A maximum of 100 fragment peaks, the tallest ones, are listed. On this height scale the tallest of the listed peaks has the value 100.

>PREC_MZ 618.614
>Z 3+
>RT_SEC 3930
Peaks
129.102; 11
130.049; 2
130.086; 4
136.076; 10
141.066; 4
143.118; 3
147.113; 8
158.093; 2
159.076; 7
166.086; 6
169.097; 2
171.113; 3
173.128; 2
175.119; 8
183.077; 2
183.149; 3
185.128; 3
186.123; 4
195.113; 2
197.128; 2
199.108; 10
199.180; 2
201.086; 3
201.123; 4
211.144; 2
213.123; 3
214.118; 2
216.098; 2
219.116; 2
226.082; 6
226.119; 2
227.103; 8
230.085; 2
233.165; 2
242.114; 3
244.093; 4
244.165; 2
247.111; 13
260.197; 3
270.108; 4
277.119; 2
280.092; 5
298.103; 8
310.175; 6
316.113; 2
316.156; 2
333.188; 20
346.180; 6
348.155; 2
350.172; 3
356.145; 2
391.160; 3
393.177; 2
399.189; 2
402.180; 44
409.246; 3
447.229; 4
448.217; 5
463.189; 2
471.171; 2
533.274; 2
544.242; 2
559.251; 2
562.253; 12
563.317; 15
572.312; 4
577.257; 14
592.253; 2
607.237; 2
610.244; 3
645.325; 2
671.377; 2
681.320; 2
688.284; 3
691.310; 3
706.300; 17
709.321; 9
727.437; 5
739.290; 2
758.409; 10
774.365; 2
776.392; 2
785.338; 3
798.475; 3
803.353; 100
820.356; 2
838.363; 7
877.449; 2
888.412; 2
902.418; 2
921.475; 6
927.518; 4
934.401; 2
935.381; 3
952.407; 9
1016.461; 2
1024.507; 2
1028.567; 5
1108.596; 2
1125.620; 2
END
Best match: VM(+15.99)VTDFENVPEEDGTR - confident
Monoisotopic mass: 1852.8149 Da | Share of listed intensity explained: 65% | Bonds covered: 13 of 15 | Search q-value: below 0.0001 | Protein match: Proprotein convertase subtilisin/kexin type 9 (PCSK9, Q8NBP7) | Species: Homo sapiens | Measured neutral mass: 1852.820 Da
What each peak is:
internal GT-H2O: 141.066
y1-NH3: 158.093
internal GT: 159.076
internal VT-CO: 173.128
y1: 175.119
internal NV-CO: 186.123
internal VP: 197.128
internal PE-CO: 199.108
internal VT: 201.123
internal NV: 214.118
y4-NH3^2: 216.098
a2: 219.116
internal EN-H2O: 226.082
internal PE: 227.103
internal EN: 244.093
b2: 247.111
internal FE: 277.119
y3: 333.188
b3: 346.180
internal PEE: 356.145
internal FEN: 391.160
y7-H2O^2: 393.177
y7^2: 402.180
b4: 447.229
y4: 448.217
internal M(+15.99)VTD: 463.189
internal PEED: 471.171
b5-H2O: 544.242
y5-H2O: 559.251
b5: 562.253
y5: 577.257
b6-CH4SO: 645.325
y6-H2O: 688.284
b6-H2O: 691.310
y6: 706.300
b6: 709.321
b7-CH4SO: 774.365
y7-H2O: 785.338
y7: 803.353
b7-H2O: 820.356
b7: 838.363
b8-CH4SO: 888.412
y8: 902.418
b8-H2O: 934.401
b8-NH3: 935.381
b8: 952.407
y9: 1016.461

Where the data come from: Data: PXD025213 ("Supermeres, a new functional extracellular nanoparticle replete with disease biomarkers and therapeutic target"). The sample was taken from Homo sapiens. Proteins were subjected to digestion with trypsin. MS instrument: Q Exactive Plus | fragmentation: HCD.